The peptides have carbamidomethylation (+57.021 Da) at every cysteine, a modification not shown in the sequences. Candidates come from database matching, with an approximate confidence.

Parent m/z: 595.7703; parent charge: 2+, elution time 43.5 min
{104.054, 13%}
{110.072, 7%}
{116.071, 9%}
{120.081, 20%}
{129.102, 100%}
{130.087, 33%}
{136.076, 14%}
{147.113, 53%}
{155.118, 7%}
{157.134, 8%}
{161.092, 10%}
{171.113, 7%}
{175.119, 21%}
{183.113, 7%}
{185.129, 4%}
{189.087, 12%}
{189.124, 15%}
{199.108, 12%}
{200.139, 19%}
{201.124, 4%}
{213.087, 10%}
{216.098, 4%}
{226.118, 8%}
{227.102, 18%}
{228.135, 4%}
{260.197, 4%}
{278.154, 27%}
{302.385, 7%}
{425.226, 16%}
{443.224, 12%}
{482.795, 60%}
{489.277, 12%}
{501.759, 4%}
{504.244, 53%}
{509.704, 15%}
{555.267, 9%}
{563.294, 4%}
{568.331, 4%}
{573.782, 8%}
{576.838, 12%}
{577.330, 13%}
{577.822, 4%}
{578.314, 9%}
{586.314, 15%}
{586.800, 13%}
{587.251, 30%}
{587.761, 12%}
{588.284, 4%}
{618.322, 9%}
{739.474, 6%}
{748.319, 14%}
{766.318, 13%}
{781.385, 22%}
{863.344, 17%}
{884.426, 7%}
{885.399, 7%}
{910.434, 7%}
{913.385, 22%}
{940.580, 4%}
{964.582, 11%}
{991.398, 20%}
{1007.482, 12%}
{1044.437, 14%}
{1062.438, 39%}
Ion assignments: 147.113: y1 +K; 278.154: y2 +M; 425.226: y3 +F; 588.284: y4 +Y; 748.319: y5 +C; 863.344: y6 +D; 991.398: y7 +Q; 1062.438: y8 +A; 200.139: b2 +KA; 443.224: b4 +QD; 766.318: b6 +CY; 913.385: b7 +F; 1044.437: b8 +M; 129.102: y1-H2O; 130.087: y1-NH3; 183.113: b2-NH3; 587.251: p-NH3²⁺; 104.054: imm M; 120.081: imm F; 136.076: imm Y
Sequences that fit: {"KAQDCYFMK": "99%"}
Modified residues: only the fixed ones
Theoretical neutral mass: 1189.5260 Da
Explained intensity: 49%
Backbone bonds with an ion: 8 of 8
Protein match: Receptor-interacting serine/threonine-protein kinase 2 (RIPK2, O43353)
Location: 376-384

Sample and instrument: Material from Homo sapiens was analysed. Conditions of this sample: material: cultured breast cancer cells; fraction: 01. The digesting enzyme was trypsin. Fragmentation: HCD.